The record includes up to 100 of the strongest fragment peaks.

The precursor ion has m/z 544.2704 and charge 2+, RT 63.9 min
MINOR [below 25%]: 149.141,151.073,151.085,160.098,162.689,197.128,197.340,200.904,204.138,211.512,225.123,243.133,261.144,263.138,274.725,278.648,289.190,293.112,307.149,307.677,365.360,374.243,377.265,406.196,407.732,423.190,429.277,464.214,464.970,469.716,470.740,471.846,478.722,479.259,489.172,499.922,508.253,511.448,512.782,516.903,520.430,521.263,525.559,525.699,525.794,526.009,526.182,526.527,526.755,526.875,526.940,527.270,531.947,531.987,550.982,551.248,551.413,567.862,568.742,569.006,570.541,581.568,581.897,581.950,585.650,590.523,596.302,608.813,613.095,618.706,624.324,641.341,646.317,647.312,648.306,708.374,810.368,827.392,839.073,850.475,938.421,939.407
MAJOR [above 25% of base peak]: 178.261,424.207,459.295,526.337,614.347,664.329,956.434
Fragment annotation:
- y2-H2O, 243.13
- y2, 261.14
- b2, 263.14
- int. YE, 293.11
- y3-H2O, 406.20
- y3, 424.21
- b4, 464.21
- b5, 551.25
- y5, 624.32
- b6-H2O, 646.32
- b6, 664.33
- b7-NH3, 810.37
- b7, 827.39
- b8-H2O, 938.42
- b8-NH3, 939.41
- b8, 956.43
ID: VYSNSIYEL [confident]
Mods: none
Elemental formula: C50H74N10O17
Calculated monoisotopic mass: 1086.5233 Da
Mass error: +2.7 ppm
Bond coverage: 6 of 8
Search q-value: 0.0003
Protein's organism: Homo sapiens
Residues whose order the peaks leave open: V1-Y2, S3-N4

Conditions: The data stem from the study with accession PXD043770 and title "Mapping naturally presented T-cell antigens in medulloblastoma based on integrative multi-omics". In terms of species, the sample is from Homo sapiens. Conditions of this sample: material: brain tumor tissue; clinical group: medulloblastoma; extract: HLA class I immunoprecipitation (W6/32). Which protease was used? None; the peptides were measured undigested. Acquisition details: instrument Orbitrap Fusion Lumos, fragmentation CID.